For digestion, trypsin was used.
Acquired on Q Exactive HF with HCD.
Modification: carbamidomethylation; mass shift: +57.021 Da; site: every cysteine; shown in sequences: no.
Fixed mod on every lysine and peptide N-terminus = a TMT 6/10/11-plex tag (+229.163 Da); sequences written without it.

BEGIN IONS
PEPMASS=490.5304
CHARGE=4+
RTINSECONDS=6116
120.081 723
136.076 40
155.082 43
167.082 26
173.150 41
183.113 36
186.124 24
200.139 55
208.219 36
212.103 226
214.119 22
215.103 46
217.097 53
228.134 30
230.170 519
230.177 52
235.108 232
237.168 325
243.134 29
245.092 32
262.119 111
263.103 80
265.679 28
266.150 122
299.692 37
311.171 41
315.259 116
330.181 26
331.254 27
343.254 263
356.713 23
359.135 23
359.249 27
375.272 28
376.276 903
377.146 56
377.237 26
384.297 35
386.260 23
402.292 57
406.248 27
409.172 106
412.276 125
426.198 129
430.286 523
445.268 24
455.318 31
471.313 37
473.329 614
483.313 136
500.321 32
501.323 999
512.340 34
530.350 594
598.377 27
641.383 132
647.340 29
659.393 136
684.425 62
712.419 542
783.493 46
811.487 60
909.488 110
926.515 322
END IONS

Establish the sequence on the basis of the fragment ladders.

For the precursor at m/z 490.5304 in charge state 4+, the neutral mass is 1958.092 Da.

Here is the y series, read from the C-terminus and starting from water plus a proton (19.018):
y1 376.276: +357.258 = K(+229.16)
y2 473.329: +97.053 = P
y3 530.350: +57.021 = G
y4 659.393: +129.043 = E
What remains between the final y ion and the whole peptide (MH+)? 1299.71 = an unresolved gap

b series, read from the N-terminus, beginning at a proton (1.007):
b1 343.254: +342.247 = L/I with the terminal +229.16
b2 430.286: +87.032 = S
b3 501.323: +71.037 = A
b4 598.377: +97.054 = P
b5 712.419: +114.042 = N
b6 811.487: +99.068 = V
b7 926.515: +115.028 = D

b 926.515 plus y 659.393 differs from the neutral mass plus two protons by 374.20 = an unresolved gap

The steps fix LSAPNVD[gap 374.20]EGPK, where a mass stands for residues that they leave open. L stands for leucine or isoleucine, which have the same mass.

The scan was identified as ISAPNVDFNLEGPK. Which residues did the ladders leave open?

374.20 Da is FNL, whose residues add up to 374.195.
Whole peptide: calculated 1958.088 Da, measured 1958.092.

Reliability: 99%
Interpreted peaks: 376.276 y1, 473.329 y2, 237.168 y2^2, 530.350 y3, 265.679 y3^2, 659.393 y4, 343.254 b1, 430.286 b2, 501.323 b3, 598.377 b4, 712.419 b5, 811.487 b6, 926.515 b7, 359.249 y1-17, 455.318 y2-18, 512.340 y3-18, 641.383 y4-18, 412.276 b2-18, 483.313 b3-18, 909.488 b7-17, 315.259 a1, 402.292 a2, 684.425 a5, 783.493 a6, 155.082 GP internal, 186.124 NV-28 internal, 200.139 NL-28 internal, 212.103 PN internal, 214.119 NV internal, 215.103 VD internal, 228.134 NL internal, 235.108 DF-28 internal, 243.134 LE internal, 262.119 FN internal, 263.103 DF internal, 311.171 PNV internal, 377.146 DFN internal, 426.198 PNVD internal, 120.081 imm(F), 230.170 intact tag